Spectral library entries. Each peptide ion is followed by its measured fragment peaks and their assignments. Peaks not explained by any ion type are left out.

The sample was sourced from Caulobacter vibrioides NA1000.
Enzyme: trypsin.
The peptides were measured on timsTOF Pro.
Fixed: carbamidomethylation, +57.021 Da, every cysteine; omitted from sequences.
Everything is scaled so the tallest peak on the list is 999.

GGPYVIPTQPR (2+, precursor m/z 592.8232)
#1 212.100 : 10 "b3"
#2 318.144 : 28 "int GPY"
#3 347.168 : 135 "a4"
#4 360.189 : 73 "int PYV"
#5 375.164 : 104 "b4"
#6 446.238 : 188 "a5"
#7 474.232 : 272 "b5"
#8 501.276 : 61 "y4"
#9 535.800 : 55 "y9 2+"
#10 559.322 : 114 "a6"
#11 569.303 : 10 "b6-H2O"
#12 580.321 : 29 "y5-H2O"
#13 584.312 : 33 "precursor-NH3 2+"
#14 587.316 : 213 "b6"
#15 598.328 : 999 "y5"
#16 711.414 : 624 "y6"
#17 810.479 : 266 "y7"
#18 973.539 : 39 "y8"
#19 1070.600 : 13 "y9"
Certainty: 99%